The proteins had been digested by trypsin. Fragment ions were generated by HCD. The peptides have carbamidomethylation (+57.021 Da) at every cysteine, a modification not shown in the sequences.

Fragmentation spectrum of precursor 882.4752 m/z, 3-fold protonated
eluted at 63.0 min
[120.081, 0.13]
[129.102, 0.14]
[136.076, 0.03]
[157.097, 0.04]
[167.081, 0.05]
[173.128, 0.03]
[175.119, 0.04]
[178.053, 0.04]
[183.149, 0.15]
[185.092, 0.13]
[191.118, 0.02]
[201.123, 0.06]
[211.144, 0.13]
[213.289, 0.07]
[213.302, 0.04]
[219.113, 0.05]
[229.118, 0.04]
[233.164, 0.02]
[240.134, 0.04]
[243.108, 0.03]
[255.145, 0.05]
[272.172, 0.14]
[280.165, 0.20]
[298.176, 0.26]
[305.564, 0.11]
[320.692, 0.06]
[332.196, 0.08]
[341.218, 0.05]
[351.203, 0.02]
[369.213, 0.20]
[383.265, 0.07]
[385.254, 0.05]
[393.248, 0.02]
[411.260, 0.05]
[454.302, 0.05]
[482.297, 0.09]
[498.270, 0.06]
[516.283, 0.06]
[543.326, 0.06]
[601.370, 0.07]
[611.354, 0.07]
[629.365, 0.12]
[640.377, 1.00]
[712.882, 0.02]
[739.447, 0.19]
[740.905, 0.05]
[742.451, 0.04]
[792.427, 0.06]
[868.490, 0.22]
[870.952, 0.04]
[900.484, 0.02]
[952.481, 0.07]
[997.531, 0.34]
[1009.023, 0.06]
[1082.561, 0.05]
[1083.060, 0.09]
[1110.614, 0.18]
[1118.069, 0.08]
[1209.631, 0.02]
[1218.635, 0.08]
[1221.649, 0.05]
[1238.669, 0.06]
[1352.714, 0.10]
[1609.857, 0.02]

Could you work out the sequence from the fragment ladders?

Precursor at m/z 882.4752 and 3+, hence neutral mass 2644.404 Da.

The y-ion series, read from the C-terminus, with a start of 19.018 (water plus a proton):
y1 175.119: +156.101 = R
y2 272.172: +97.053 = P
y3 385.254: +113.082 = L/I
y5 543.326: +158.072 = tentatively A + S, or G + T, order unknown
y6 640.377: +97.051 = P
y7 739.447: +99.070 = V
y8 868.490: +129.043 = E
y9 997.531: +129.041 = E
y10 1110.614: +113.083 = L/I
y11 1238.669: +128.055 = Q
y12 1352.714: +114.045 = N
y14 1609.857: +257.143 = tentatively E + K, or R + T, order unknown
Spacing between the final y ion and MH+: 1035.55 = a gap, left open

We read the b series from the N-terminus, starting from a proton (1.007):
b2 211.144: +210.137 = tentatively L/I + P, order unknown
b3 298.176: +87.032 = S
b4 411.260: +113.084 = L/I
b5 482.297: +71.037 = A
b6 629.365: +147.068 = F
b7 742.451: +113.086 = L/I

Across the two ladders, b 742.451 to the complement of y 1609.857: 294.11 = tentatively F + M(+15.99), or M + Y, order unknown

Sequence with mass gaps: [210.137 Da]SLAFL[294.11 Da][257.143 Da]NQLEEVP[158.072 Da]LPR. Read L as L or I.

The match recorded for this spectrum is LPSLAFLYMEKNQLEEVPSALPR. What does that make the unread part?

The gap of 210.137 is LP, calculated 210.137.
The gap of 294.11 is YM, calculated 294.104.
The gap of 257.143 is EK, calculated 257.138.
The gap of 158.072 is SA, calculated 158.069.
Its calculated mass is 2644.393 Da, and the precursor gives 2644.404.

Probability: 0.99
Peak annotations:
120.08  F immonium
136.08  Y immonium
157.10  int(PS-CO)
167.08  int(PS-H2O)
173.13  int(SL-CO)
175.12  y1
183.15  a2
185.09  int(PS)
191.12  int(AF-CO)
201.12  int(SL)
211.14  b2
219.11  int(AF)
229.12  int(EV)
243.11  int(NQ)
255.15  y2-NH3
272.17  y2
280.17  b3-H2O
298.18  b3
320.69  y6++
332.20  int(LAF)
369.21  int(PSLA)
383.27  a4
385.25  y3
393.25  b4-H2O
411.26  b4
454.30  a5
482.30  b5
516.28  int(PSLAF)
543.33  y5
601.37  a6
611.35  b6-H2O
629.37  b6
640.38  y6
739.45  y7
740.91  y13++
742.45  b7
868.49  y8
870.95  y15++
952.48  y16++
997.53  y9
1009.02  y17++
1082.56  y18++
1083.06  y18++ isotope
1110.61  y10
1118.07  y19++
1209.63  y21-NH3++
1221.65  y11-NH3
1238.67  y11
1352.71  y12
1609.86  y14